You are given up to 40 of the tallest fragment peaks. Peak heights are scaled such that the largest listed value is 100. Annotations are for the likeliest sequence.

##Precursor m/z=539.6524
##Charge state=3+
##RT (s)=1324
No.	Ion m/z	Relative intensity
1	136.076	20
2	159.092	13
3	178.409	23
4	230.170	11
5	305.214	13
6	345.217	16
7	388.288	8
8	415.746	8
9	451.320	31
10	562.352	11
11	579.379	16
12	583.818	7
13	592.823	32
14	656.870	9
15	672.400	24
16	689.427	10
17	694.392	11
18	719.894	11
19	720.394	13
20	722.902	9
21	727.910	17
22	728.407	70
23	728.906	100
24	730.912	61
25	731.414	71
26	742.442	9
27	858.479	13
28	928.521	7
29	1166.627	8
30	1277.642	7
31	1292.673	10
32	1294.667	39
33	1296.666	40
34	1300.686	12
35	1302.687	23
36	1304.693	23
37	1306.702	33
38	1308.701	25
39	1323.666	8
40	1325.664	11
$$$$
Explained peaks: 451.320: y1, 672.400: b3-NH3, 136.076: immonium Y, 345.217: b3^2+, 579.379: y2, 858.479: b4-NH3, 159.092: immonium W, 305.214: cleaved tag, 562.352: y2-NH3, 689.427: b3, 742.442: y3, 1166.627: b6, 928.521: y4, 583.818: b6^2+
Likeliest peptide: [+304.2071]-IRDWYQK[+304.2071]
Estimated probability: 99%
PTMs: a TMTpro tag on the N-terminus and a TMTpro tag on K7; Molecular formula: C63[13C]14H119N15[15N]4O18; Calculated mass: 1615.9332 Da; Error: +1.4 ppm; Bonds covered: 4 of 6; Source protein: Keratin, type I cytoskeletal 19 (KRT19, P08727); Protein positions: 112-118; Organism: Homo sapiens; Measured neutral mass: 1615.935 Da

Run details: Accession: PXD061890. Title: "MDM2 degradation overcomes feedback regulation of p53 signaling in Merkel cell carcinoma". Species: Homo sapiens. Cells lysed in 8 M urea/EPPS, reduced (TCEP), alkylated (iodoacetamide), methanol-chloroform precipitated, trypsin digested, TMT labelled and fractionated; analysed on Orbitrap Fusion Lumos. Digest: trypsin. Instrument = Orbitrap Fusion Lumos; fragmentation = HCD.